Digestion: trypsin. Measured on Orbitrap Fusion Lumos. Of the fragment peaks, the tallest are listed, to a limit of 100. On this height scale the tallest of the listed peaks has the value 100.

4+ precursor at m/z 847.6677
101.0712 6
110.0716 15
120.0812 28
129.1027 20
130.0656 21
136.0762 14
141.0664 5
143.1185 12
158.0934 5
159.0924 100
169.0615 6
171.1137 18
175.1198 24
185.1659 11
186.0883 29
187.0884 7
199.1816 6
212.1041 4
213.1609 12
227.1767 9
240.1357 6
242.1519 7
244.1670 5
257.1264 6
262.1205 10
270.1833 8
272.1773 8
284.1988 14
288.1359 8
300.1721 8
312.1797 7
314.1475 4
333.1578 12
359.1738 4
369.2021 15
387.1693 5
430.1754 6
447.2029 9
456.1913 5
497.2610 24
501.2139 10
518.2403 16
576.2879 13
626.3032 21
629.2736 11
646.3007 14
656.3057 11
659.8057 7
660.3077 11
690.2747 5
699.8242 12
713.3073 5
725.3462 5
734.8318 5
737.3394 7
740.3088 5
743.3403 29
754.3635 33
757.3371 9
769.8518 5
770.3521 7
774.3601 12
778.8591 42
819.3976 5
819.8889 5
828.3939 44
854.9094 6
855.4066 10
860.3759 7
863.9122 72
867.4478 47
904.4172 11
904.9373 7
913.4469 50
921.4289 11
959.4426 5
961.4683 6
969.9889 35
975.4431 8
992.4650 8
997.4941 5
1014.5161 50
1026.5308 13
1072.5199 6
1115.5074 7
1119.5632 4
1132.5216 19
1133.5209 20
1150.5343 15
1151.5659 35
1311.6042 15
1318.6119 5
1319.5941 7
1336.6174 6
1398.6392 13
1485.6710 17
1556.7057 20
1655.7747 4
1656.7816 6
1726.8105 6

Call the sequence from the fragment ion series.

Charge 4+ and m/z 847.6677 put the neutral mass of the precursor at 3386.642 Da.

The y ladder begins at 19.018 (water plus a proton) and is read from the C-terminus:
y1 175.1198: +156.1020 = R
y2 312.1797: +137.0599 = H
y3 369.2021: +57.0224 = G
y4 497.2610: +128.0589 = Q
y5 626.3032: +129.0422 = E
y6 754.3635: +128.0603 = Q
y7 867.4478: +113.0843 = L/I
y8 1014.5161: +147.0683 = F
y10 1311.6042: +297.0881 = a gap that may be C(+57.02) + H (this step gives no order)
y11 1398.6392: +87.0350 = S
y12 1485.6710: +87.0318 = S
y13 1556.7057: +71.0347 = A
y14 1655.7747: +99.0690 = V
y15 1726.8105: +71.0358 = A
Beyond the last y ion, up to the whole peptide (MH+): 1660.84 = a gap (residues unknown)

b series, read from the N-terminus, starting from a proton (1.007):
b2 186.0883: +185.0810 = a gap that may be A + N, or G + Q (this step gives no order)
b3 333.1578: +147.0695 = F
b4 447.2029: +114.0451 = N
b5 518.2403: +71.0374 = A
b6 646.3007: +128.0604 = Q
b7 774.3601: +128.0594 = Q
b8 921.4289: +147.0688 = F
b9 992.4650: +71.0361 = A
b11 1150.5343: +158.0693 = a gap that may be A + S, or G + T (this step gives no order)
b12 1336.6174: +186.0831 = W

Given the precursor mass, the b ion at 1336.6174 and the y ion at 1726.8105 break bonds that are 325.23 apart: a gap (residues unknown)

The steps fix [185.0810]FNAQQFA[158.0693]W[325.23]AVASS[297.0881]FLQEQGHR, where a mass stands for residues that they leave open. L is written for L/I.

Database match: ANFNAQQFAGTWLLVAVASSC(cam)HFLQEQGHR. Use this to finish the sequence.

Gap 185.0810 -> AN (185.080)
Gap 158.0693 -> GT (158.069)
Gap 325.23 -> LLV (325.237)
Gap 297.0881 -> C(cam)H (297.090)
Total: 3386.637 Da calculated, 3386.642 Da from the precursor.

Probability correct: 99%
Peak assignments: imm(Q) (101.0712) | imm(H) (110.0716) | imm(F) (120.0812) | int. VA-CO (143.1185) | a2 (158.0934) | imm(W) (159.0924) | b2-NH3 (169.0615) | int. VA (171.1137) | y1 (175.1198) | int. LV-CO (185.1659) | b2 (186.0883) | int. LL-CO (199.1816) | int. LV (213.1609) | int. LL (227.1767) | int. LQ (242.1519) | int. QQ (257.1264) | int. NF (262.1205) | int. VAV (270.1833) | int. WL-CO (272.1773) | int. LVA (284.1988) | int. TW (288.1359) | int. WL (300.1721) | y2 (312.1797) | int. NAQ (314.1475) | b3 (333.1578) | y3 (369.2021) | b4-NH3 (430.1754) | b4 (447.2029) | y4 (497.2610) | b5-NH3 (501.2139) | b5 (518.2403) | y9^2+ (576.2879) | y5 (626.3032) | b6-NH3 (629.2736) | b6 (646.3007) | y10^2+ (656.3057) | y11^2+ (699.8242) | y12-NH3^2+ (734.8318) | y6-NH3 (737.3394) | y12^2+ (743.3403) | y6 (754.3635) | b7-NH3 (757.3371) | y13-H2O^2+ (769.8518) | y13-NH3^2+ (770.3521) | b7 (774.3601) | y13^2+ (778.8591) | y14^2+ (828.3939) | y15-H2O^2+ (854.9094) | y15-NH3^2+ (855.4066) | y15^2+ (863.9122) | y7 (867.4478) | y16-NH3^2+ (904.9373) | y16^2+ (913.4469) | b8 (921.4289) | y17-NH3^2+ (961.4683) | y17^2+ (969.9889) | b9-NH3 (975.4431) | b9 (992.4650) | y8-NH3 (997.4941) | y8 (1014.5161) | y18^2+ (1026.5308) | y19^2+ (1119.5632) | b11-H2O (1132.5216) | b11-H2O 13C (1133.5209) | b11 (1150.5343) | y10 (1311.6042) | b12-H2O (1318.6119) | b12-NH3 (1319.5941) | b12 (1336.6174) | y11 (1398.6392) | y12 (1485.6710) | y13 (1556.7057) | y14 (1655.7747) | y14 13C (1656.7816) | y15 (1726.8105)